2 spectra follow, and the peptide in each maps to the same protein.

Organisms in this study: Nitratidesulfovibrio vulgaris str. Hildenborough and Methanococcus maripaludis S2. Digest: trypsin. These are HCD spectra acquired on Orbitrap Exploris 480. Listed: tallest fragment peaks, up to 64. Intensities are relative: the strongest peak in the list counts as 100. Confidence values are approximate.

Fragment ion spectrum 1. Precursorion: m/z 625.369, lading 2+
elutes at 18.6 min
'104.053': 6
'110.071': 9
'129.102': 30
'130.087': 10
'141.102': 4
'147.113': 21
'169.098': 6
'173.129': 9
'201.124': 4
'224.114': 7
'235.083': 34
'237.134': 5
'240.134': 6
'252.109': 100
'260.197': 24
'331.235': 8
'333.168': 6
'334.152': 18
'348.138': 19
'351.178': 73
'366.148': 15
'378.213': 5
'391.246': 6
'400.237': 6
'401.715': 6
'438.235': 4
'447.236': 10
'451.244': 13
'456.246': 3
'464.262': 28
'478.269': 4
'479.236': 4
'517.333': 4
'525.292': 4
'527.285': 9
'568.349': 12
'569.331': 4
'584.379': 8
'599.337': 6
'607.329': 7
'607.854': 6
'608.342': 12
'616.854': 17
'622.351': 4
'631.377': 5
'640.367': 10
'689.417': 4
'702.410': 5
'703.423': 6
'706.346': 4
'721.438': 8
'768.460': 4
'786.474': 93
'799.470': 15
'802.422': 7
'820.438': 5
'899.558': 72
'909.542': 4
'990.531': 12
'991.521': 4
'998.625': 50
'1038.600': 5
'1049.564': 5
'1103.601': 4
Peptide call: NHVLPTASVALK
Reliability: 99%
Fragment matches:
'104.053': 6 "n/a"
'110.071': 9 "imm H"
'129.102': 30 "y1-H2O+"
'130.087': 10 "y1-NH3+"
'141.102': 4 "n/a"
'147.113': 21 "y1+"
'169.098': 6 "n/a"
'173.129': 9 "n/a"
'201.124': 4 "n/a"
'224.114': 7 "a2+"
'235.083': 34 "b2-NH3+"
'237.134': 5 "internal-HV"
'240.134': 6 "n/a"
'252.109': 100 "b2+"
'260.197': 24 "y2+"
'331.235': 8 "y3+"
'333.168': 6 "b3-H2O+"
'334.152': 18 "b3-NH3+"
'348.138': 19 "n/a"
'351.178': 73 "b3+"
'366.148': 15 "n/a"
'378.213': 5 "n/a"
'391.246': 6 "n/a"
'400.237': 6 "n/a"
'401.715': 6 "b8-H2O++"
'438.235': 4 "n/a"
'447.236': 10 "b4-NH3+"
'451.244': 13 "n/a"
'456.246': 3 "internal-PTASV"
'464.262': 28 "b4+"
'478.269': 4 "n/a"
'479.236': 4 "n/a"
'517.333': 4 "y5+"
'525.292': 4 "n/a"
'527.285': 9 "internal-PTASVA"
'568.349': 12 "y11++"
'569.331': 4 "n/a"
'584.379': 8 "n/a"
'599.337': 6 "n/a"
'607.329': 7 "n/a"
'607.854': 6 "n/a"
'608.342': 12 "n/a"
'616.854': 17 "prec-NH3++"
'622.351': 4 "n/a"
'631.377': 5 "n/a"
'640.367': 10 "n/a"
'689.417': 4 "y7+"
'702.410': 5 "n/a"
'703.423': 6 "n/a"
'706.346': 4 "n/a"
'721.438': 8 "n/a"
'768.460': 4 "y8-H2O+"
'786.474': 93 "y8+"
'799.470': 15 "n/a"
'802.422': 7 "b8-H2O+"
'820.438': 5 "b8+"
'899.558': 72 "y9+"
'909.542': 4 "n/a"
'990.531': 12 "b10+"
'991.521': 4 "n/a"
'998.625': 50 "y10+"
'1038.600': 5 "n/a"
'1049.564': 5 "n/a"
'1103.601': 4 "n/a"

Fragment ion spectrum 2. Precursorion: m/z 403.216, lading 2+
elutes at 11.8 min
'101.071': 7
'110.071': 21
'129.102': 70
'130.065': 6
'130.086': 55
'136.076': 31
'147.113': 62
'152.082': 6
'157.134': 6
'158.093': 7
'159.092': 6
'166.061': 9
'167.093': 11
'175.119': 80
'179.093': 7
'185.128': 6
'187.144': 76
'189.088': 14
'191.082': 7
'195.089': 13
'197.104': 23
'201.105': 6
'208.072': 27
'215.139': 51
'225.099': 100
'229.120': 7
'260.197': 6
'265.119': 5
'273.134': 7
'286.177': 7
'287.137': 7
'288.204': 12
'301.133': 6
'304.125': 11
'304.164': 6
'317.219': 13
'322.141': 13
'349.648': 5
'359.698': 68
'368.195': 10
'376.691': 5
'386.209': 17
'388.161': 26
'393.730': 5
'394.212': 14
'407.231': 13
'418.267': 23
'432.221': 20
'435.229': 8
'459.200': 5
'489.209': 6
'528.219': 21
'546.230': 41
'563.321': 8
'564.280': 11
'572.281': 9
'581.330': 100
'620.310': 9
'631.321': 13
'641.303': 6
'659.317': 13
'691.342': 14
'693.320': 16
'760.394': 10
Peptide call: SHYTGIK
Reliability: 99%
Fragment matches:
'101.071': 7 "n/a"
'110.071': 21 "imm H"
'129.102': 70 "y1-H2O+"
'130.065': 6 "n/a"
'130.086': 55 "y1-NH3+"
'136.076': 31 "imm Y"
'147.113': 62 "y1+"
'152.082': 6 "n/a"
'157.134': 6 "n/a"
'158.093': 7 "n/a"
'159.092': 6 "n/a"
'166.061': 9 "n/a"
'167.093': 11 "n/a"
'175.119': 80 "n/a"
'179.093': 7 "n/a"
'185.128': 6 "n/a"
'187.144': 76 "n/a"
'189.088': 14 "n/a"
'191.082': 7 "n/a"
'195.089': 13 "n/a"
'197.104': 23 "a2+"
'201.105': 6 "n/a"
'208.072': 27 "n/a"
'215.139': 51 "n/a"
'225.099': 100 "b2+"
'229.120': 7 "n/a"
'260.197': 6 "y2+"
'265.119': 5 "internal-YT"
'273.134': 7 "internal-HY-CO"
'286.177': 7 "n/a"
'287.137': 7 "n/a"
'288.204': 12 "n/a"
'301.133': 6 "internal-HY"
'304.125': 11 "n/a"
'304.164': 6 "n/a"
'317.219': 13 "y3+"
'322.141': 13 "internal-YTG"
'349.648': 5 "n/a"
'359.698': 68 "y6++"
'368.195': 10 "n/a"
'376.691': 5 "n/a"
'386.209': 17 "n/a"
'388.161': 26 "b3+"
'393.730': 5 "n/a"
'394.212': 14 "prec-H2O++"
'407.231': 13 "n/a"
'418.267': 23 "y4+"
'432.221': 20 "n/a"
'435.229': 8 "n/a"
'459.200': 5 "internal-HYTG"
'489.209': 6 "b4+"
'528.219': 21 "b5-H2O+"
'546.230': 41 "b5+"
'563.321': 8 "y5-H2O+"
'564.280': 11 "n/a"
'572.281': 9 "n/a"
'581.330': 100 "y5+"
'620.310': 9 "n/a"
'631.321': 13 "a6+"
'641.303': 6 "b6-H2O+"
'659.317': 13 "b6+"
'691.342': 14 "n/a"
'693.320': 16 "n/a"
'760.394': 10 "n/a"

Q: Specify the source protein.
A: 2-isopropylmalate synthase (leuA, Q6LYC8, Methanococcus maripaludis).

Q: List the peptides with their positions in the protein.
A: SHYTGIK (282-288), NHVLPTASVALK (415-426).

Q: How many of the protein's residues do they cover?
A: Residues covered: 19; residues in the protein: 514; coverage: 4%.